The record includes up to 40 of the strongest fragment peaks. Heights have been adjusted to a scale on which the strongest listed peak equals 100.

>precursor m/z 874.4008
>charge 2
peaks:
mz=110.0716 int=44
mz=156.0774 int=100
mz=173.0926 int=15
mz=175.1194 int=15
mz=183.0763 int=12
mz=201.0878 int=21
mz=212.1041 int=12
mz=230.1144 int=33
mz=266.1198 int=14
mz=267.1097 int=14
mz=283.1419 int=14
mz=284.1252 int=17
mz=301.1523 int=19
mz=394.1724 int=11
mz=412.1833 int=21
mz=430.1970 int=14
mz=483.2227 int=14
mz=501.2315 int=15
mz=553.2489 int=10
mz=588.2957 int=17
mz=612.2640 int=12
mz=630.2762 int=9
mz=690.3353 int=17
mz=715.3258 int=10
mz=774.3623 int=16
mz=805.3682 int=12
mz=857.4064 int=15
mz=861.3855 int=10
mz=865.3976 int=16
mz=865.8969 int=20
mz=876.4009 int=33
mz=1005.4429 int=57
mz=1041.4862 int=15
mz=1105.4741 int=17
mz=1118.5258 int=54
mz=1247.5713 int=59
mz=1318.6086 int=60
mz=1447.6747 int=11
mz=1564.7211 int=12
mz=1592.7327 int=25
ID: EATQAEIEADRSYQH
Match confidence: 0.99
Close rivals: none close
Mods: none
Elemental formula: C72H110N22O29
Precursor error: +3.5 ppm
Explained intensity: 84%
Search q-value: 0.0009
Protein: Laminin subunit gamma-2 (LAMC2, Q13753)
Taxon: Homo sapiens
Order not fixed by the main ion series: E1-A2, T3-Q4, R11-Q14
Labelled peaks:
imm. H	110.0716
y1	156.0774
a2	173.0926
b2-H2O	183.0763
b2	201.0878
int TQ-H2O	212.1041
int TQ	230.1144
y2-NH3	267.1097
int ATQ-H2O	283.1419
b3-H2O	284.1252
int ATQ	301.1523
b4-H2O	412.1833
b4	430.1970
b5-H2O	483.2227
b5	501.2315
b6-H2O	612.2640
b6	630.2762
y5	690.3353
y12-NH3^2	715.3258
y13^2	774.3623
y6	805.3682
prec-H2O^2	865.3976
prec-NH3^2	865.8969
y7	876.4009
y8	1005.4429
y9	1118.5258
y10	1247.5713
y11	1318.6086
b14	1592.7327

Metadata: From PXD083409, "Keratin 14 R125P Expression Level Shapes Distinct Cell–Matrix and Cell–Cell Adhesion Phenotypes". The sample under study is from Homo sapiens. The protease used was trypsin. The spectra were recorded on Q Exactive HF.